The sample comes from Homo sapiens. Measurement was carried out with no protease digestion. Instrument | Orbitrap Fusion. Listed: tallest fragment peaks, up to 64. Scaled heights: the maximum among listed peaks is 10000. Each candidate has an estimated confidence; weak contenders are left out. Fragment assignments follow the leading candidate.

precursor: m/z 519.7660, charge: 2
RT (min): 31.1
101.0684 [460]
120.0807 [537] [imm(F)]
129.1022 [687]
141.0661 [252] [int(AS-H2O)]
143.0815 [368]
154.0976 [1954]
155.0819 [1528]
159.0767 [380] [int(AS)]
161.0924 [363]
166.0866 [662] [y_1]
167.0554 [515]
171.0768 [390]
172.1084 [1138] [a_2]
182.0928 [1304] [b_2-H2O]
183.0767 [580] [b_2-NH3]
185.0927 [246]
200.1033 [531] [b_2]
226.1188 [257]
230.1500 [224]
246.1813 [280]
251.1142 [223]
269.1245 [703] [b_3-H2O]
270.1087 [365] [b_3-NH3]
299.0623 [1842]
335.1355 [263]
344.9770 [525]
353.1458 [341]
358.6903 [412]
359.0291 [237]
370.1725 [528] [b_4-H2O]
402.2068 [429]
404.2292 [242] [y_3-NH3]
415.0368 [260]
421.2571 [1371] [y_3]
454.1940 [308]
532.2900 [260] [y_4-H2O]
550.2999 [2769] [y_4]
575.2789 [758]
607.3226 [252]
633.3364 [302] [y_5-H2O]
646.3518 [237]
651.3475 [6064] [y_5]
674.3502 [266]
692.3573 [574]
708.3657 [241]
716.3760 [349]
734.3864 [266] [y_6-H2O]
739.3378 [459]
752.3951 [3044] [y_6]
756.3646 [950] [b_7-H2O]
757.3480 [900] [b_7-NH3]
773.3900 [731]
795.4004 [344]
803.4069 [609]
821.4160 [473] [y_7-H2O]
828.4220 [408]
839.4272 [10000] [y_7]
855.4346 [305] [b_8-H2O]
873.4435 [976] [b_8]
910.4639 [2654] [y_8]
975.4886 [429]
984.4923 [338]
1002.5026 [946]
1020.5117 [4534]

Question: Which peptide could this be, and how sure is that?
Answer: QASTTERVF
Probability correct: 99%